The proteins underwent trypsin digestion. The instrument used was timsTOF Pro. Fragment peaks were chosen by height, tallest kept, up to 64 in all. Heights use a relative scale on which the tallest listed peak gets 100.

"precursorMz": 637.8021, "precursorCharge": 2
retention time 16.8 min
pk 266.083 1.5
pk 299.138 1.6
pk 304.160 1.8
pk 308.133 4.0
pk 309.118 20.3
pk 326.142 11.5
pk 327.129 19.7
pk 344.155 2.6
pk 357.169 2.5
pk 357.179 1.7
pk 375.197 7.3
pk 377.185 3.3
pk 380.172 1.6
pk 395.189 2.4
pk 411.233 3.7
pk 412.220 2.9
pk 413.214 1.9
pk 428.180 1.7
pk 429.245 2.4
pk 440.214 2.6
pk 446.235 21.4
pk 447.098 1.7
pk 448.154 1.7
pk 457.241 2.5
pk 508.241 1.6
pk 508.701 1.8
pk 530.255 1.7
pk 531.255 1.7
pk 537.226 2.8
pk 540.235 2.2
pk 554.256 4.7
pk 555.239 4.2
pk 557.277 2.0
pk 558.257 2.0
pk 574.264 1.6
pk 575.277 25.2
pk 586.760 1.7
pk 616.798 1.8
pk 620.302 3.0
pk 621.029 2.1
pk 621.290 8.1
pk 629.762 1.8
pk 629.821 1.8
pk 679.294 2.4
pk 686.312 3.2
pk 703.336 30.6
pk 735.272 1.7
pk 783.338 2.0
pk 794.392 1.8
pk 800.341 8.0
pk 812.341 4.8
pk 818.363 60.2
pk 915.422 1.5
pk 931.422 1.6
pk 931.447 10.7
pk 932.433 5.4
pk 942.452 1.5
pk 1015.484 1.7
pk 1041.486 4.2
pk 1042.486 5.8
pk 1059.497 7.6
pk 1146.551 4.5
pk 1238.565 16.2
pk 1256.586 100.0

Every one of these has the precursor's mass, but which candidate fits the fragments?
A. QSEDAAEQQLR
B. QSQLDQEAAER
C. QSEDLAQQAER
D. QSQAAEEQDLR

QSQLDQEAAER, choice B.

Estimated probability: 99%
Matched peaks: 304.160 y2, 375.197 y3, 446.235 y4, 575.277 y5, 703.336 y6, 818.363 y7, 931.447 y8, 1059.497 y9, 530.255 y9^2, 344.155 b3, 457.241 b4, 558.257 y5-NH3, 686.312 y6-NH3, 1041.486 y9-H2O, 1042.486 y9-NH3, 326.142 b3-H2O, 327.129 b3-NH3, 440.214 b4-NH3, 554.256 b5-H2O, 555.239 b5-NH3, 812.341 b7-NH3, 429.245 a4